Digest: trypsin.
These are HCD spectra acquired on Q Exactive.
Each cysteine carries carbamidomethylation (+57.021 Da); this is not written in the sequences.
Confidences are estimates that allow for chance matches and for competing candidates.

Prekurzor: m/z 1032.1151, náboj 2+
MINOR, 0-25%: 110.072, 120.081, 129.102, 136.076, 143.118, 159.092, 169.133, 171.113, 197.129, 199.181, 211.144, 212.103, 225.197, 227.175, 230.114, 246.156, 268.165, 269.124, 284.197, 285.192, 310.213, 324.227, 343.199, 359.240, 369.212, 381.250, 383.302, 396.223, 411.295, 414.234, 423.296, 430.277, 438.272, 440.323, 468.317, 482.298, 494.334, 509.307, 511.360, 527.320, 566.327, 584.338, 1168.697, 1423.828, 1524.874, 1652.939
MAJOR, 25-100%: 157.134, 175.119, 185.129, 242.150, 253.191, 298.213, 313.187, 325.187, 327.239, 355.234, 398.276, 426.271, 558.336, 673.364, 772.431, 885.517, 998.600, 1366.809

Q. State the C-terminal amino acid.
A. Arginine [R].

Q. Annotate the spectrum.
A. 175.119 = y1, 246.156 = y2, 359.240 = y3, 430.277 = y4, 558.336 = y5, 673.364 = y6, 772.431 = y7, 885.517 = y8, 998.600 = y9, 1168.697 = y11, 1366.809 = y13, 1423.828 = y14, 1524.874 = y15, 1652.939 = y17, 185.129 = b2, 298.213 = b3, 411.295 = b4, 468.317 = b5, 157.134 = a2, 383.302 = a4, 440.323 = a5, 143.118 = internal LG-CO, 171.113 = internal LG, 199.181 = internal IL-CO, 212.103 = internal GAT-H2O, 227.175 = internal IL, 230.114 = internal GAT, 242.150 = internal LGA, 284.197 = internal ILG, 313.187 = internal QAL, 343.199 = internal LGAT, 355.234 = internal AILG, 369.212 = internal PTGL, 482.298 = internal PTGLL

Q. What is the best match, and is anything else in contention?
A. LAILGATGPTGLLLVDQALAR (confidence 0.99)